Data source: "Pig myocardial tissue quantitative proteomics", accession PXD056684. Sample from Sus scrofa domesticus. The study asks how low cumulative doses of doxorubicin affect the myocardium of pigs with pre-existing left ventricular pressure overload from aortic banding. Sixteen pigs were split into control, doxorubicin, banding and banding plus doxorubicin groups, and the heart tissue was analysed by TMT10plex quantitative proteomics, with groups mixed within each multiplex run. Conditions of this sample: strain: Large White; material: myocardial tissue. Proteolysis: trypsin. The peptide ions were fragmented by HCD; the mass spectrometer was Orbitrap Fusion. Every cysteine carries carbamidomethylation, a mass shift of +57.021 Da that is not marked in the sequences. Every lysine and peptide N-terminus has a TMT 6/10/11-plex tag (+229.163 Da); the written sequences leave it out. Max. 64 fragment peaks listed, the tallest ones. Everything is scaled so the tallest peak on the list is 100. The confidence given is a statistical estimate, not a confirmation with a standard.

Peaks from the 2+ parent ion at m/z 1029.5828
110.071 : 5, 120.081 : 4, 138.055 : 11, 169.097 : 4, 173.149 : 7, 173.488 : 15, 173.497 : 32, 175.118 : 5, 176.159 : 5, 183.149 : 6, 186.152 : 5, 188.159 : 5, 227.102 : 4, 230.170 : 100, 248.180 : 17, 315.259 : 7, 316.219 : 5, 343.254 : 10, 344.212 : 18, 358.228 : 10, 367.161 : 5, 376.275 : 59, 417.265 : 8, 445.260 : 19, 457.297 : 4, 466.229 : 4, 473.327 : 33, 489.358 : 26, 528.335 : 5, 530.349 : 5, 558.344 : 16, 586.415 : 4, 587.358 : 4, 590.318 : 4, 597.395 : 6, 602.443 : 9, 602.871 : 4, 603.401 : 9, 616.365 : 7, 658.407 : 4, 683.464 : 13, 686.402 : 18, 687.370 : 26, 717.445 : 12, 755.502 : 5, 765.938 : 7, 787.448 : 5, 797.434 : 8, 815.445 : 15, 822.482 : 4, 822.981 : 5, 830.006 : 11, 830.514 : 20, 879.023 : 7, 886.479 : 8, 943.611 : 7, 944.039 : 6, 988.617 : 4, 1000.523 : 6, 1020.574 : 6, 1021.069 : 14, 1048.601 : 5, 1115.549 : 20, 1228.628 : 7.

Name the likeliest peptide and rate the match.
NTLQEANDILNNLK
Match probability: 0.99

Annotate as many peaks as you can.
230.170: whole tag; 316.219: a1; 344.212: b1; 376.275: y1; 417.265: a2; 445.260: b2; 489.358: y2; 530.349: a3; 558.344: b3; 603.401: y3; 658.407: a4; 686.402: b4; 717.445: y4; 787.448: a5; 797.434: b5-H2O; 815.445: b5; 886.479: b6; 943.611: y6; 1000.523: b7; 1020.574: precursor-H2O²⁺; 1021.069: precursor-NH3²⁺; 1115.549: b8; 1228.628: b9

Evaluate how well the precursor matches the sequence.
Using the theoretical m/z of 1029.5834, one obtains an error of -0.6 ppm.